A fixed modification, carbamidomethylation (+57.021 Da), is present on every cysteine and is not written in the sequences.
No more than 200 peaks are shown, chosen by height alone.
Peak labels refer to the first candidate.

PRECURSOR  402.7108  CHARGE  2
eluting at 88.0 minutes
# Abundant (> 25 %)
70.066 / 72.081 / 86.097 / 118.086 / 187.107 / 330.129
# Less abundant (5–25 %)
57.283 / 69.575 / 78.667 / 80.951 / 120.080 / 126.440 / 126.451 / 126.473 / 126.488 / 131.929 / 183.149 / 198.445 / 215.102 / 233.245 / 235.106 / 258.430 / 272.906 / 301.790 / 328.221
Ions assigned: 118.086: y1, 328.221: y3, 215.102: b2, 330.129: b3, 187.107: a2, 70.066: imm P, 72.081: imm V, 86.097: imm L/I, 120.080: imm F
Match: DVDFPIV [65%]

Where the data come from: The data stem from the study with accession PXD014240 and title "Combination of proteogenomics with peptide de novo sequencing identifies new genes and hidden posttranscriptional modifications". The sample derives from Sordaria macrospora. Conditions of this sample: strain: R19027 (wild type); genotype: wild type; genome: PRJNA391581; material: mycelium; time: 7 days; medium: BMM liquid medium; method: trypsin digestion, pH 8. Proteins were cut into peptides with trypsin.